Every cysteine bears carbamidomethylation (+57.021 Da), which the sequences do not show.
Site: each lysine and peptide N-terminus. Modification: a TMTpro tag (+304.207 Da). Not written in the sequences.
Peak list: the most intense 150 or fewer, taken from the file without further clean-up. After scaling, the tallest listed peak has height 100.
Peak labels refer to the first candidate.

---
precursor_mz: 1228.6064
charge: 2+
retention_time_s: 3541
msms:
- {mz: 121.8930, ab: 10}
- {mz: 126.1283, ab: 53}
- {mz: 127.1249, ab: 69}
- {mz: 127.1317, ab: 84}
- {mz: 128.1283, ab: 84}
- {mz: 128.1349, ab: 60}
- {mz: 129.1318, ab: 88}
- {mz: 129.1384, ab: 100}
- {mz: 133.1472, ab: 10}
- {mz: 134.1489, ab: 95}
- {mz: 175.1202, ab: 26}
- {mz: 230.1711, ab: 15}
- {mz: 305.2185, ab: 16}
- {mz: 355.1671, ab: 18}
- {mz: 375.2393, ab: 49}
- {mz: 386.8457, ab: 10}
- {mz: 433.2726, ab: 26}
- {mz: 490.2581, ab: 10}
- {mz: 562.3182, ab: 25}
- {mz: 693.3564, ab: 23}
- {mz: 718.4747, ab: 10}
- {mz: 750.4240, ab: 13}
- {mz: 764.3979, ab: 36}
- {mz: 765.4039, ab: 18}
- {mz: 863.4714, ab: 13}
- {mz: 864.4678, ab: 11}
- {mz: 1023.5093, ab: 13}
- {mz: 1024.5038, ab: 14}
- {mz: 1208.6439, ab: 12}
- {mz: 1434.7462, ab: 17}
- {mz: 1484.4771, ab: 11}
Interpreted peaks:
y_1 175.1202
y_3 375.2393
y_4 490.2581
y_6 750.4240
b_1 433.2726
b_2 562.3182
b_3 693.3564
b_4 764.3979
b_5 863.4714
b_6 1023.5093
whole tag 305.2185
reporter 126.1283
reporter 127.1249
reporter 127.1317
reporter 128.1283
reporter 128.1349
reporter 129.1318
reporter 129.1384
reporter 133.1472
reporter 134.1489
b_4 isotope 765.4039
b_5 isotope 864.4678
b_6 isotope 1024.5038
Rank 1: QEMAVCPEQLSEFLDSLR [90%]
Modifications: only the fixed ones; Calculated mass: 2455.2048 Da; Error: -2.7 ppm; Cleavages seen: 10 of 17; Protein: N-terminal EF-hand calcium-binding protein 2 (Necab2, Q91ZP9); Protein's organism: Mus musculus

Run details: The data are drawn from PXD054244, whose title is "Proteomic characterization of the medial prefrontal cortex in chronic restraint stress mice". Origin (species): Mus musculus. Sample details: material: medial prefrontal cortex. Protease for the digest: trypsin. Analysis was carried out on Orbitrap Fusion Lumos.